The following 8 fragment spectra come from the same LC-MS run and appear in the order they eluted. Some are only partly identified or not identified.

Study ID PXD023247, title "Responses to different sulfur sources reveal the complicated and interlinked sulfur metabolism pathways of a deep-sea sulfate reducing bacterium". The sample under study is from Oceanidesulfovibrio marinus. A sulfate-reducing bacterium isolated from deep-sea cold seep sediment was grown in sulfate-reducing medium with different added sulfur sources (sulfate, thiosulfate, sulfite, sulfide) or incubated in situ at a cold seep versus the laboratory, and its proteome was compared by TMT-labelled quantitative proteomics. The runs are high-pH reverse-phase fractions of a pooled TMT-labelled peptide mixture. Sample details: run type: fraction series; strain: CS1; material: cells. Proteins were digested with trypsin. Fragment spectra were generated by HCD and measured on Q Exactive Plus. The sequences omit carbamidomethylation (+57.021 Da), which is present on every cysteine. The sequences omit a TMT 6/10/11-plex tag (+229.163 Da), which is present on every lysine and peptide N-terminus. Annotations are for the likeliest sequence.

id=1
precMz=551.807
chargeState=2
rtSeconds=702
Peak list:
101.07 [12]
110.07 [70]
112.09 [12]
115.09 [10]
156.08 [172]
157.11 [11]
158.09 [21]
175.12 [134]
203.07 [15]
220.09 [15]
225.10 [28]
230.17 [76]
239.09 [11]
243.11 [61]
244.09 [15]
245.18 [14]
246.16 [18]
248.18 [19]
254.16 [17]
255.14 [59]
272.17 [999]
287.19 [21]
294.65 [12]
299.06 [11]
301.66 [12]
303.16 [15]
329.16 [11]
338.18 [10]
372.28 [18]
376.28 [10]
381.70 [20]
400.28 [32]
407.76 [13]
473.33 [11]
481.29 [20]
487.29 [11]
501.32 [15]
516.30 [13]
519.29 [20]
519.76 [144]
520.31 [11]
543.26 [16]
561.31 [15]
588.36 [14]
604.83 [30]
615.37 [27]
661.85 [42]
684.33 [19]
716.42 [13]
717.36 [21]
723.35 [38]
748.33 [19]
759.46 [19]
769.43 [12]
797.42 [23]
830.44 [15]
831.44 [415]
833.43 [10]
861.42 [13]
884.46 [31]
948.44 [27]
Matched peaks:
mz,ion
101.07,imm. Q
112.09,imm. R-NH3
157.11,y1-H2O
158.09,y1-NH3
175.12,y1
230.17,tag ion
244.09,internal QD
254.16,y2-H2O
255.14,y2-NH3
272.17,y2
287.19,b1
372.28,a2
400.28,b2
473.33,a3
501.32,b3
588.36,b4
716.42,b5
831.44,b6
Suggested sequence: GITSQDPR [90%]
Mods: only the fixed ones | Elemental formula: C43[13C]4H80N13[15N]O16 | Taxon: Oceanidesulfovibrio marinus

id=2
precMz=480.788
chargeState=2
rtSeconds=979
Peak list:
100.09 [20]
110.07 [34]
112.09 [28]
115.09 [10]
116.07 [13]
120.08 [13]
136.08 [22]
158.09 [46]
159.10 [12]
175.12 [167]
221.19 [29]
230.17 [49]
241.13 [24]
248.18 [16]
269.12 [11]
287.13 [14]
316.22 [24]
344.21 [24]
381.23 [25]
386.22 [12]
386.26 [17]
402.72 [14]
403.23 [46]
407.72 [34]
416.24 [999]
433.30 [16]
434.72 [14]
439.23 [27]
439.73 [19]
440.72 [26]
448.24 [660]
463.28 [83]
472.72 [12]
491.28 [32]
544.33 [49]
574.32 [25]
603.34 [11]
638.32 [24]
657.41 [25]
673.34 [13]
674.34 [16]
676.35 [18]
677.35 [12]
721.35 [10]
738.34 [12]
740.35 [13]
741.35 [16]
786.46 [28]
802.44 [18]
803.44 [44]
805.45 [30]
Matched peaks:
mz,ion
112.09,imm. R-NH3
158.09,y1-NH3
175.12,y1
230.17,tag ion
287.13,y2-NH3
386.26,b2
544.33,b4
657.41,b5
786.46,b6
Suggested sequence: GVSAIER [60%]

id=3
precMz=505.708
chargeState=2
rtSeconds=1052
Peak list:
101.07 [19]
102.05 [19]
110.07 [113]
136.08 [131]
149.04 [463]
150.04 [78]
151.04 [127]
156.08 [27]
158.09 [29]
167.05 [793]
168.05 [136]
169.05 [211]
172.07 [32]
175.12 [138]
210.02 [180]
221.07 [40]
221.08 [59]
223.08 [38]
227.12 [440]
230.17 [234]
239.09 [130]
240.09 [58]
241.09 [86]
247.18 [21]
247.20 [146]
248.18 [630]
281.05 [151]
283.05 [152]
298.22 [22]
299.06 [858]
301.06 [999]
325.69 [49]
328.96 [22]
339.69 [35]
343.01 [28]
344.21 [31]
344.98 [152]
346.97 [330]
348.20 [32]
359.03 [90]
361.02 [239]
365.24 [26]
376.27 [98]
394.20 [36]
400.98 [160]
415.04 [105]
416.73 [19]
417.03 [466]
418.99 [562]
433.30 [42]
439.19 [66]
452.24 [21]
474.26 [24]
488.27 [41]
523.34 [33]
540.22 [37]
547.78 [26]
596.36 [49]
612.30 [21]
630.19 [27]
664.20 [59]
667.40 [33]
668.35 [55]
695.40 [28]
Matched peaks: -
Suggested sequence: none found

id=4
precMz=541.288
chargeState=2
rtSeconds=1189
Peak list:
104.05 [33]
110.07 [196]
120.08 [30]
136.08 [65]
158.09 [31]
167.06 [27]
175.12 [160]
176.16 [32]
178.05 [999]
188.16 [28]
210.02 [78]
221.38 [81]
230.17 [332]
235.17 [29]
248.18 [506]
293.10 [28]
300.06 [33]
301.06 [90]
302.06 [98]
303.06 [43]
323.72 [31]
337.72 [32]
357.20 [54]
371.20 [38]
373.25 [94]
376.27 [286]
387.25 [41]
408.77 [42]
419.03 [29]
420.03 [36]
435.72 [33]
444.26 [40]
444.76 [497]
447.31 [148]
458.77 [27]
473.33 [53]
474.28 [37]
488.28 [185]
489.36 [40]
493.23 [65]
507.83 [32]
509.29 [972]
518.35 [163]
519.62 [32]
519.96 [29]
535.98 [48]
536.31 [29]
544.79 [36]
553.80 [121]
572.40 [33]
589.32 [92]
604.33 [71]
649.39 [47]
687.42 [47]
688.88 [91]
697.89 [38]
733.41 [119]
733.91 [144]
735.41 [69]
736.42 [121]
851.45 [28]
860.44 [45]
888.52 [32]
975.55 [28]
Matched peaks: -
Suggested sequence: no peptide assigned

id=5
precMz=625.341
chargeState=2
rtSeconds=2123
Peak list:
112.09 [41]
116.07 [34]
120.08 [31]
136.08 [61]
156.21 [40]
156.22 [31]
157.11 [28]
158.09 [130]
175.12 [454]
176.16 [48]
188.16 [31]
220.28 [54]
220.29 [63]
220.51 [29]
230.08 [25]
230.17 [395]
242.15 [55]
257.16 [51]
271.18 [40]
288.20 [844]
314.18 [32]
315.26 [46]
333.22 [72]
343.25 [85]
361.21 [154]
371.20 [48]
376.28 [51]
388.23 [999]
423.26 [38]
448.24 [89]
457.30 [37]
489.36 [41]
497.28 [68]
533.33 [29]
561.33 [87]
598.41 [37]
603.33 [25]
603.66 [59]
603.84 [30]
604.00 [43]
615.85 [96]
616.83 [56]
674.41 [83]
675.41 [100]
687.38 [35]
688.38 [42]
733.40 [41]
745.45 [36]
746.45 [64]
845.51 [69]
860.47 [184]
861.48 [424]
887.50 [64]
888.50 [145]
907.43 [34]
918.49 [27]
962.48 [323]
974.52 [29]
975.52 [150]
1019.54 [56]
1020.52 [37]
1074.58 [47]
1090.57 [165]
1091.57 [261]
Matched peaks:
mz,ion
112.09,imm. R-NH3
120.08,imm. F
157.11,y1-H2O
158.09,y1-NH3
175.12,y1
230.17,tag ion
271.18,y2-NH3
288.20,y2
315.26,a1
343.25,b1
457.30,b2
616.83,precursor-NH3(2+)
733.40,b4
907.43,y7
962.48,b6
Suggested sequence: LNFENDLR [65%]
Probable second peptide in the scan: MSILADGGVR, 2+, precursor 624.35. Ions: y4 388.23, b2 448.24, b3 561.33, b4 674.41, y7 687.38, b5 745.45, b6 860.47, y9 887.50, b8 974.52

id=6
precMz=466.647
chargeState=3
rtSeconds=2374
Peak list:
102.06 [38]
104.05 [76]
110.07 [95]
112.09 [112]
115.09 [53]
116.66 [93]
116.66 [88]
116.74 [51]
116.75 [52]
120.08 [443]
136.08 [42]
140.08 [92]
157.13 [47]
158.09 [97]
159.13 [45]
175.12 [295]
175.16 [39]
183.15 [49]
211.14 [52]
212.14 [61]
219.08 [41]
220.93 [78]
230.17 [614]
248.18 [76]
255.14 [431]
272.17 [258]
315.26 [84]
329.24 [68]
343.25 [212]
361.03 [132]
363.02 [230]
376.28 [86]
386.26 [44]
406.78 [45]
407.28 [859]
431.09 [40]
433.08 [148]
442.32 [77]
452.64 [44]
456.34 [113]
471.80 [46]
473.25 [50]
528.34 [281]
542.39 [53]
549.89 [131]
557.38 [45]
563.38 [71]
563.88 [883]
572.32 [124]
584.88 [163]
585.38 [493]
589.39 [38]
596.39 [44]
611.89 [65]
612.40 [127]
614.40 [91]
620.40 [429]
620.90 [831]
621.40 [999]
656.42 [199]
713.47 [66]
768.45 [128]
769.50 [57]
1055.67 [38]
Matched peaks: -
Suggested sequence: not identified

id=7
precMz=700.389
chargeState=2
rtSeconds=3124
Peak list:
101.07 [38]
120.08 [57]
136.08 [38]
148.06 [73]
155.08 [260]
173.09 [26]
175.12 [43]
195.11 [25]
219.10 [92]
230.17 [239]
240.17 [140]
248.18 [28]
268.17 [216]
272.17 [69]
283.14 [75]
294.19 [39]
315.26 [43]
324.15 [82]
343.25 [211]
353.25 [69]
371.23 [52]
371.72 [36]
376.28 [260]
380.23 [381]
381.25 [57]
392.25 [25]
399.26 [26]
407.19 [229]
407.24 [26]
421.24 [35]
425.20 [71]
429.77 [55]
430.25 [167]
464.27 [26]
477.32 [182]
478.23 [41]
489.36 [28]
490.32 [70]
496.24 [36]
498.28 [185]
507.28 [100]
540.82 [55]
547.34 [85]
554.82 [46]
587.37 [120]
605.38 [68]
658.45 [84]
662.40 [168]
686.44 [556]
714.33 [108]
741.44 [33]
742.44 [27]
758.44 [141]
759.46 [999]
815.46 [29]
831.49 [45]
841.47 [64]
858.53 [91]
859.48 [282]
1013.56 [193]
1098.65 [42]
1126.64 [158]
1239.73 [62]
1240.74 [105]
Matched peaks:
mz,ion
120.08,imm. F
148.06,y1
219.10,y2
230.17,tag ion
315.26,a1
343.25,b1
587.37,b3
658.45,a4
686.44,b4
714.33,y7
Suggested sequence: LPFVPPETAAE [65%]
Probable second peptide in the scan: LFGPNTPGLIVPGQTK, 3+, precursor 699.76. Ions: y1 376.28, y2 477.32, b2 490.32, b3 547.34, y3 605.38, y4 662.40, b5 758.44, y5 759.46, y6 858.53, b6 859.48, b8 1013.56, b9 1126.64, b10 1239.73

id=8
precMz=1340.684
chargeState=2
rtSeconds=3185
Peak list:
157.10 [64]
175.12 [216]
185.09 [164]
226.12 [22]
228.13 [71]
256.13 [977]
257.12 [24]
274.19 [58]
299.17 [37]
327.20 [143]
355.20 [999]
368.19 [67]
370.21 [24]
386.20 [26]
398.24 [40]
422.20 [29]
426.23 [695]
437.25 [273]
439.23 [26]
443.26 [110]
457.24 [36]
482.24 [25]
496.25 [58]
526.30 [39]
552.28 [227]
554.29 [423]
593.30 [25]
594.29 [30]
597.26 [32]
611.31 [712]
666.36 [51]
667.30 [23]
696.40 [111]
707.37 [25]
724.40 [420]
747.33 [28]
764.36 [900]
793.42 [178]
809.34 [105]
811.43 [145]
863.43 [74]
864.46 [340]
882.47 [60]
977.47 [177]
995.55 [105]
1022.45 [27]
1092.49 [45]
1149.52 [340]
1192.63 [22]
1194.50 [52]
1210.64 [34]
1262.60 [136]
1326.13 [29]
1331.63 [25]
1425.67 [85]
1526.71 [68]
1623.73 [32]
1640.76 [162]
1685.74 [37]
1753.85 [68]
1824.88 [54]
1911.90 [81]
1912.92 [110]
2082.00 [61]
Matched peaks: -
Suggested sequence: unknown